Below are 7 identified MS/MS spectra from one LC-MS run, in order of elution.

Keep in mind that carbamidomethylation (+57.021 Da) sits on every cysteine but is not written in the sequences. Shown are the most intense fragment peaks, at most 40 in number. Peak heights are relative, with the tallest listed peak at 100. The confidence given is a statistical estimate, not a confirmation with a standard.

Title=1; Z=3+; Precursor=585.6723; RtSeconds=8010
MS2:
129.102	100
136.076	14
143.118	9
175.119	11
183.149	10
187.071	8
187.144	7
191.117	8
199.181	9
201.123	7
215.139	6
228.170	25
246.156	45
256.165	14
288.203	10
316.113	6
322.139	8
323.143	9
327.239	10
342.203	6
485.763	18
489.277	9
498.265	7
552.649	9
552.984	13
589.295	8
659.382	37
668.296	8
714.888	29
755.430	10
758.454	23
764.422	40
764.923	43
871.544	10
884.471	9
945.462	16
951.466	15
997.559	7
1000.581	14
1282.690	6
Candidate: VKVGEEIEIVGIKDAR
How sure: 0.99
Formula: C77H135N21O25 | Calculated monoisotopic mass: 1753.9938 Da
Assignments:
246.156	y2
764.923	y14^2+ 13C
764.422	y14^2+
659.382	y6
714.888	y13^2+
228.170	b2
758.454	y7
1000.581	y9
552.984	y15^3+ 13C
175.119	y1
327.239	b3
755.430	b7
489.277	y4
884.471	b8
552.649	y15^3+
187.071	int. GE
997.559	b9
342.203	int. EIV
316.113	int. GEE

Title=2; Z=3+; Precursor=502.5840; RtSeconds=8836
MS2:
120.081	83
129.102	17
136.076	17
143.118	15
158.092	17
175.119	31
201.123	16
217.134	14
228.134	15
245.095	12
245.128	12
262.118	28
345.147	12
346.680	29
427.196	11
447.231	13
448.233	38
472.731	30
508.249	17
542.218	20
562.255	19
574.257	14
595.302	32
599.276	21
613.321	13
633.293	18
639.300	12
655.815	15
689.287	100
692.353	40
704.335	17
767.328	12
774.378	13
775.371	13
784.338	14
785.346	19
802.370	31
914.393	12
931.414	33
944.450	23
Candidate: VPTVDTSNPFICR
How sure: 0.90
Formula: C65H104N18O21S | Calculated monoisotopic mass: 1504.7344 Da
Assignments:
120.081	F immonium
692.353	y5
448.233	y3
595.302	y4
175.119	y1
346.680	y5^2+
158.092	y1-17
613.321	b6

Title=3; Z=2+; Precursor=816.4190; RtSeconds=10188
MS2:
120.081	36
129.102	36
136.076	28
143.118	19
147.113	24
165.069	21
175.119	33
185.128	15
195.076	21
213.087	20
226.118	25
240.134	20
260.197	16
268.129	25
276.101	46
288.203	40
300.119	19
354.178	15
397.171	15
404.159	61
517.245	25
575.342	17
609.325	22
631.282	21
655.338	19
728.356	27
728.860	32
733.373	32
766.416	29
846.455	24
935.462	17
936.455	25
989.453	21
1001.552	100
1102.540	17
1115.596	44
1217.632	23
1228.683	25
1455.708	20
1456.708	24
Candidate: M[Oxidation]QQLNPSEISDIIK
How sure: 0.99
Formula: C69H118N18O25S | Calculated monoisotopic mass: 1630.8236 Da
Assignments:
1001.552	y9
404.159	b3
276.101	b2
1115.596	y10
129.102	y1-18
517.245	b4
1228.683	y11
147.113	y1
631.282	b5
575.342	y5
260.197	y2

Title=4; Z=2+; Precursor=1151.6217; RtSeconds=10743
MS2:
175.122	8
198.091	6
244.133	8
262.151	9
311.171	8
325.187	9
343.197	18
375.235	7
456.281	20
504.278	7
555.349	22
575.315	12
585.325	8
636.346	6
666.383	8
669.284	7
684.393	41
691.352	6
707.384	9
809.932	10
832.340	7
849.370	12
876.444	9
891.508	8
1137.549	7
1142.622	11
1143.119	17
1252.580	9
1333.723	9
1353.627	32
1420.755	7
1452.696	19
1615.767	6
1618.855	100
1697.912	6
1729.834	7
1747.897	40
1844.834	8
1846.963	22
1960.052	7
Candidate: DKVIVEPTSGNTGIALAFTAAAR
How sure: 0.99
Formula: C101H168N28O33 | Calculated monoisotopic mass: 2301.2329 Da
Assignments:
1618.855	y17
684.393	b6
1747.897	y18
555.349	b5
1846.963	y19
456.281	b4
343.197	b3
1143.119	parent-17^2+
1142.622	parent-18^2+
809.932	y17^2+
707.384	y7
325.187	b3-18
1333.723	y14
666.383	b6-18
891.508	y9
1960.052	y20
1420.755	y15
636.346	y6

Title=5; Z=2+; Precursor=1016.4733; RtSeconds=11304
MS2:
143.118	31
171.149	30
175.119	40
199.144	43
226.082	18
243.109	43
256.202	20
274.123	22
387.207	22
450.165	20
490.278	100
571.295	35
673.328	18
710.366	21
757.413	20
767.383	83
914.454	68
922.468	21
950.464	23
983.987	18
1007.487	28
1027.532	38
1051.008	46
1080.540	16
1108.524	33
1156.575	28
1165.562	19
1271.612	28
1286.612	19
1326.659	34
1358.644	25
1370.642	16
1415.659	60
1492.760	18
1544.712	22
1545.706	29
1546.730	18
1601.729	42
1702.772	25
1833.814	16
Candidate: VVMTGEGSDELFGGYPAFR
How sure: 0.99
Formula: C91H134N22O29S | Calculated monoisotopic mass: 2030.9408 Da
Assignments:
490.278	y4
767.383	y7
914.454	y8
1415.659	y13
199.144	b2
1601.729	y15
175.119	y1
1027.532	y9
171.149	a2
1545.706	y14 13C
1156.575	y10
1271.612	y11
1702.772	y16
1358.644	y12
1544.712	y14
710.366	y6
1833.814	y17

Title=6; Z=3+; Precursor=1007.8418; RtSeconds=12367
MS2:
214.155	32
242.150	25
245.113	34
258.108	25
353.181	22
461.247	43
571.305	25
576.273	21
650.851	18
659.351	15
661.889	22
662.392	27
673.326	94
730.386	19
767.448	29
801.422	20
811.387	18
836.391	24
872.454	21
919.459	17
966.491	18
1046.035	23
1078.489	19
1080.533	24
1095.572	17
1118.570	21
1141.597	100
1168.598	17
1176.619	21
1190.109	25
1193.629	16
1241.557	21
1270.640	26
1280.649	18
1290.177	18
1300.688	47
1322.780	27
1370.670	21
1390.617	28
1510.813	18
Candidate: AASGHTGSLGLQLSWDGLEPTAAAAAAAEAAR
How sure: 0.90
Formula: C129H205N39O45 | Calculated monoisotopic mass: 3020.4952 Da
Assignments:
1141.597	y13
1270.640	y14
571.305	y13^2+
1080.533	b12
1176.619	b13-17
872.454	y10
801.422	y9
730.386	y8
811.387	b17-17^2+
1280.649	b14
1168.598	y24-17^2+
1193.629	b13
659.351	y7

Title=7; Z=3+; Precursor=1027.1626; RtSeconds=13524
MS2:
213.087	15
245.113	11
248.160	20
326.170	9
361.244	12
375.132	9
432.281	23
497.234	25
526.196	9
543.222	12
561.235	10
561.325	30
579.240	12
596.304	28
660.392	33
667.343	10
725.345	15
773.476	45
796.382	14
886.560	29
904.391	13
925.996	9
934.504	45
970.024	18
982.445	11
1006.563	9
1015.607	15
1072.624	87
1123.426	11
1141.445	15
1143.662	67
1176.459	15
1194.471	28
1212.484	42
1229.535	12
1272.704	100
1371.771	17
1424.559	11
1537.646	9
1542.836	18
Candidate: GM[Oxidation]STSVGDEGGFAPDLGNVEAGEILVEAITK
How sure: 0.99
Formula: C131H211N33O50S | Calculated monoisotopic mass: 3078.4703 Da
Assignments:
1272.704	y12
1072.624	y10
1143.662	y11
934.504	y18^2+
773.476	y7
1212.484	b13
660.392	y6
561.325	y5
886.560	y8
1194.471	b13-18
596.304	int. PDLGNV
497.234	int. PDLGN
432.281	y4
248.160	y2
970.024	y19^2+
1542.836	y15
1371.771	y13
1015.607	y9
213.087	int. PD
1141.445	b12
361.244	y3
579.240	b6
1123.426	b12-18
1424.559	b15
561.235	b6-18
375.132	b4-18
326.170	int. PDL
925.996	y18-17^2+
1537.646	b16

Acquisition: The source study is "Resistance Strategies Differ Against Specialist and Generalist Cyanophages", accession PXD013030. The sample: organism: Synechococcus; treatment: cyanophage infection. The peptides result from digestion with trypsin. The spectra come from Q Exactive, and fragmentation was by HCD.